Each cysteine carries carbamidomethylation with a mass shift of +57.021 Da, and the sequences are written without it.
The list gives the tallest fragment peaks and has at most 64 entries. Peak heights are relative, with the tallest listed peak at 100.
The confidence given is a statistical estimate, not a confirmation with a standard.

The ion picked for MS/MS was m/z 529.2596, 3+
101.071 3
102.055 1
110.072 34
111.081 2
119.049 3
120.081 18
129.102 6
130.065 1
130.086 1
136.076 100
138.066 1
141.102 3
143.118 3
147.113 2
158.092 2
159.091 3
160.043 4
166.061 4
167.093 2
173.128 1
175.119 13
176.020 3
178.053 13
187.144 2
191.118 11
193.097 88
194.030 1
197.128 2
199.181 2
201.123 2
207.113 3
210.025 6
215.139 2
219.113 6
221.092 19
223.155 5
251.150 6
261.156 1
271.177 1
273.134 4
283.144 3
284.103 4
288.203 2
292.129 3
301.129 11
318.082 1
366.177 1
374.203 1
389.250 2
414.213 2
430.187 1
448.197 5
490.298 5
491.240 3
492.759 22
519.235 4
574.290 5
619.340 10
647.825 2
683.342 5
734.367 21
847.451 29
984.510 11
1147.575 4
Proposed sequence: GYAFYHLDETTIR (very strong, 99%)
Modifications: none | Elemental formula: C73H104N18O22 | Mass error: -0.2 ppm | Backbone bonds with an ion: 11 of 12 | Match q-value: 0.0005
Assigned peaks: 102.055 imm(E), 110.072 imm(H), 120.081 imm(F), 136.076 imm(Y), 158.092 y1-NH3, 175.119 y1, 187.144 TI-CO internal, 191.118 AF-CO internal, 193.097 a2, 197.128 TI-H2O internal, 215.139 TI internal, 219.113 AF internal, 221.092 b2, 223.155 HL-CO internal, 251.150 HL internal, 271.177 y2-NH3, 273.134 YH-CO internal, 288.203 y2, 292.129 b3, 301.129 YH internal, 366.177 HLD internal, 389.250 y3, 414.213 YHL internal, 448.197 FYH internal, 490.298 y4, 492.759 y8^2, 519.235 AFYH internal, 574.290 y9^2, 619.340 y5, 647.825 y10^2, 683.342 y11^2, 734.367 y6, 847.451 y7, 984.510 y8, 1147.575 y9

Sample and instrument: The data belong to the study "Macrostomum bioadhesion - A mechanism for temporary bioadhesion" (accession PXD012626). Species of origin: Macrostomum lignano. The study identifies the proteins behind temporary adhesion in the flatworm Macrostomum lignano. Adhesive footprints from intact and tail-amputated worms, deglycosylated tail tissue, and lectin PNA pull-downs with blocked-lectin controls were analysed by LC-MS/MS after digestion with different proteases. Experimental condition: strain: DV1; material: adhesive footprints. Protease used: trypsin. Instrument: Q Exactive; fragmentation: HCD.